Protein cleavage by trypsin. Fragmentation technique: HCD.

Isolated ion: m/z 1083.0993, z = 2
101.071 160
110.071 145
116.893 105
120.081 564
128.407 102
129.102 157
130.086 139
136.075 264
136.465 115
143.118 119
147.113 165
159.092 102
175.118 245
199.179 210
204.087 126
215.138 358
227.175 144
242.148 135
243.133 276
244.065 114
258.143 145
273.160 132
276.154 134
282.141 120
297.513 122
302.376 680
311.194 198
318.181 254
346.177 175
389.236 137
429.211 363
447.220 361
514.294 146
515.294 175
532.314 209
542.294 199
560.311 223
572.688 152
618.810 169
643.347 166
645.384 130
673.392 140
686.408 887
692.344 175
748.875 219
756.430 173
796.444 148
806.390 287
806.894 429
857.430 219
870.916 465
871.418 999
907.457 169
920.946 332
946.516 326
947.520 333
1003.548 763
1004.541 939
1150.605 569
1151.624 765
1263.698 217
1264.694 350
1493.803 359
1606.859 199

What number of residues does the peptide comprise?
Length: 19 residues.

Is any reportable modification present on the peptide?
No modifications to list.

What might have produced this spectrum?
ELFGLLTQLFGPYPSLLEK [99%]

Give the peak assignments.
mz,ion
147.113,y1 +K
276.154,y2 +E
389.236,y3 +L
686.408,y6 +PSL
946.516,y8 +PY
1003.548,y9 +G
1150.605,y10 +F
1263.698,y11 +L
243.133,b2 +EL
447.220,b4 +FG
560.311,b5 +L
673.392,b6 +L
129.102,y1-H2O
130.086,y1-NH3
258.143,y2-H2O
429.211,b4-H2O
542.294,b5-H2O
756.430,b7-H2O
215.138,a2
532.314,a5
318.181,internal-LFG
101.071,immonium Q
120.081,immonium F
136.075,immonium Y
947.520,y8 M+1
1004.541,y9 M+1
1151.624,y10 M+1

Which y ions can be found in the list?
y1, y2, y3, y6, y8, y9, y10 and y11.

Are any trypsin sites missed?
None were missed.